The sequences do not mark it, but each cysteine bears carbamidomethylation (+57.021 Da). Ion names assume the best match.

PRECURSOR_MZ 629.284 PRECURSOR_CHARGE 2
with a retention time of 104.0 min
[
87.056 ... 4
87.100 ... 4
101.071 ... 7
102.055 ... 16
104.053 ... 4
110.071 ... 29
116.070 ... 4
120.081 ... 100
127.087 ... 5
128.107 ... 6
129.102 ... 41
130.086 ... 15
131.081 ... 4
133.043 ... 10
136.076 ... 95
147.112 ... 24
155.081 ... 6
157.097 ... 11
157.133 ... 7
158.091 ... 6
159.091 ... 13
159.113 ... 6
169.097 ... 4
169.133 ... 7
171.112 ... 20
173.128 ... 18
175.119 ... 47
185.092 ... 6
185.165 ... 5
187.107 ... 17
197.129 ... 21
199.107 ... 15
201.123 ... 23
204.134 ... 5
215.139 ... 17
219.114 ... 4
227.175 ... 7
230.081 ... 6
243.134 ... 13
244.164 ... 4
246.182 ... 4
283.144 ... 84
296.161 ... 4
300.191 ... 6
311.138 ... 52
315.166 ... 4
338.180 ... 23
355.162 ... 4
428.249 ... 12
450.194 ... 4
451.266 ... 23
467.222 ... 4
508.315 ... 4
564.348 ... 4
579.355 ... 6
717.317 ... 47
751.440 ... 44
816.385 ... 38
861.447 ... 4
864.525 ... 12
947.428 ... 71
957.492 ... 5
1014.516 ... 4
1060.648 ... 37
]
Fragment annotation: 120.08 (imm(F)) | 136.08 (imm(Y)) | 283.14 (a2) | 947.43 (y7) | 311.14 (b2) | 175.12 (y1) | 717.32 (y5) | 816.39 (y6) | 187.11 (int VS) | 102.06 (imm(E)) | 158.09 (y1-17) | 159.11 (int VS-28) | 104.05 (imm(M)) | 467.22 (y3) | 169.10 (int VS-18) | 450.19 (y3-17)
Ranked matches: {"FYMVSYYER": 0.99}
Mods: none
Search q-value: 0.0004
Protein match: WD repeat-containing protein 7 (Wdr7, Q920I9)
Taxon: Mus musculus
Precursor neutral mass: 1256.553 Da
Order not shown by the fragments: F1-Y2, S5-Y6, Y7-E8
Probably co-isolated: TPPVLPAPLTPR [z=2] - 199.11 (b2) | 296.16 (b3) | 508.32 (b5) | 751.44 (y7) | 864.53 (y8) | 1060.65 (y10)

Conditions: Sample source (organism): Mus musculus. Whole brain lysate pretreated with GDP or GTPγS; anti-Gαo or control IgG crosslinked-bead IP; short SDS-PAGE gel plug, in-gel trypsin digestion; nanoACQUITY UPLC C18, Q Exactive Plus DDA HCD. Conditions of this sample: material: whole brain lysate immunoprecipitate; treatment: anti-Gαo IP, GTPγS; dose: 100 µM nucleotide; extract: gel plug in-gel tryptic digest. The peptides come from proteins digested with trypsin. The mass spectrometer was Q Exactive Plus.